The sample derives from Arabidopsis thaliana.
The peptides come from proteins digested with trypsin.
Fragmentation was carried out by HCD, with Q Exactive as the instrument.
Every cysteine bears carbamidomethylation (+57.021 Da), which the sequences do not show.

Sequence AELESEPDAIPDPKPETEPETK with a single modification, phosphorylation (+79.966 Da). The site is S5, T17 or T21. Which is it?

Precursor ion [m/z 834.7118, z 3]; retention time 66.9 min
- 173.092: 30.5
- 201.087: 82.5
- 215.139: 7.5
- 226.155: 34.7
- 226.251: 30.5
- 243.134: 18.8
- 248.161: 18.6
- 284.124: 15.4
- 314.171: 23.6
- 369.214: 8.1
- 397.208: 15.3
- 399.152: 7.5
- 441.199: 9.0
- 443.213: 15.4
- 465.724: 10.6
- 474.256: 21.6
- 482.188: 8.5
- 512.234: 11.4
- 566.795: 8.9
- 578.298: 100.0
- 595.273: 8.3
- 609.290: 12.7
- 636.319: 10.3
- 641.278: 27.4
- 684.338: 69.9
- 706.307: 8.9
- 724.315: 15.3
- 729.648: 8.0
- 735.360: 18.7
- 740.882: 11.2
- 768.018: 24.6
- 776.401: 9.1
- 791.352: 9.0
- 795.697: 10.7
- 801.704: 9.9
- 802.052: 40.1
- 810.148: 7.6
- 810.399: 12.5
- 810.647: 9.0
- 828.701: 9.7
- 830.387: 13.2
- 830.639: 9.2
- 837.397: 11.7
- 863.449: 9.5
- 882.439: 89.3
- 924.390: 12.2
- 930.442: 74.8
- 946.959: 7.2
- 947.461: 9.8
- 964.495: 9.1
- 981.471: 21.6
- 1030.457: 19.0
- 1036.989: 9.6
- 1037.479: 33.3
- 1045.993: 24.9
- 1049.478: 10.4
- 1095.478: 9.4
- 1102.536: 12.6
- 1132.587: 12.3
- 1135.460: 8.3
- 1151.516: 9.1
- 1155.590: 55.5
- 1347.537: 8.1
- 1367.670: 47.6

The evidence from y_10^2 at 578.298, y_16^2 at 882.439 and y_8 at 930.442 fits S5 and not T17. y_10^2 at 578.298, y_16^2 at 882.439 and y_8 at 930.442 can be explained by S5 but not by T21. The modification lies on S5, hence AELES(ph)EPDAIPDPKPETEPETK.

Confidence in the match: secure
What each peak is: 248.16 (y_2); 474.26 (y_4); 930.44 (y_8); 465.72 (y_8^2); 1155.59 (y_10); 578.30 (y_10^2); 1367.67 (y_12); 684.34 (y_12^2); 740.88 (y_13^2); 776.40 (y_14^2); 882.44 (y_16^2); 946.96 (y_17^2); 1030.46 (y_18^2); 1151.52 (y_20^2); 768.02 (y_20^3); 201.09 (b_2); 314.17 (b_3); 443.21 (b_4); 1135.46 (b_10); 1347.54 (b_12); 981.47 (y_18-98^2); 1045.99 (y_19-98^2); 1102.54 (y_20-98^2); 512.23 (b_5-98); 641.28 (b_6-98); 924.39 (b_9-98); 1037.48 (b_10-98); 173.09 (a_2); 802.05 (prec-98^3); 828.70 (prec-18^3); 215.14 (int. EL-28); 226.16 (int. PK); 243.13 (int. EL); 284.12 (int. PDA); 397.21 (int. PDAI); 609.29 (int. PDAIPD); 947.46 (y_17^2+i)